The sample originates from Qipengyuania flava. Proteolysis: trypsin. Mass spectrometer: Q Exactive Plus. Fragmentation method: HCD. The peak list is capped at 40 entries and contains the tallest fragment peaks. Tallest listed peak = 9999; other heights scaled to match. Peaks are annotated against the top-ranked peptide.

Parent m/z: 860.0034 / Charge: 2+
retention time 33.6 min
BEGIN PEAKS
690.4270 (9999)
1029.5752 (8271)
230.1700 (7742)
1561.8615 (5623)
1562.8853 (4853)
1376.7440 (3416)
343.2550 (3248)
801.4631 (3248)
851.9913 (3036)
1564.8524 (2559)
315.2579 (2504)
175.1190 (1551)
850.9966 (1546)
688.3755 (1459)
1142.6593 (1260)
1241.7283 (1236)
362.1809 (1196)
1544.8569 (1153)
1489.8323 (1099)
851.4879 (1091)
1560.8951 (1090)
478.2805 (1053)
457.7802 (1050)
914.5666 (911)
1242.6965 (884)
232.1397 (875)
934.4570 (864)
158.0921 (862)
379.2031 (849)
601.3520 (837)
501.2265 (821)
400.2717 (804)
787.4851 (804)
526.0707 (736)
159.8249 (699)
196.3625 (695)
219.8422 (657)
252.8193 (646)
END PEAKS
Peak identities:
* 175.12 = y1
* 232.14 = y2
* 379.20 = y3
* 478.28 = y4
* 690.43 = y6
* 1376.74 = y13
* 343.26 = b1
* 400.27 = b2
* 601.35 = b4
* 688.38 = b5
* 801.46 = b6
* 914.57 = b7
* 1029.58 = b8
* 1142.66 = b9
* 1241.73 = b10
* 158.09 = y1-NH3
* 362.18 = y3-NH3
* 315.26 = a1
* 851.00 = parent-H2O^2+
* 851.49 = parent-NH3^2+
* 230.17 = tag ion
Assignment: [TMT6plex]-LGSNSLIDLVVFGR (very high)
Mods: a TMT 6/10/11-plex tag on the N-terminus; Calculated mass: 1717.9930 Da; Intensity explained: 66%; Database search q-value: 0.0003; Protein match: Succinate dehydrogenase flavoprotein subunit (sdhA, A0A222EU96); Location: 417-430; Species: Qipengyuania flava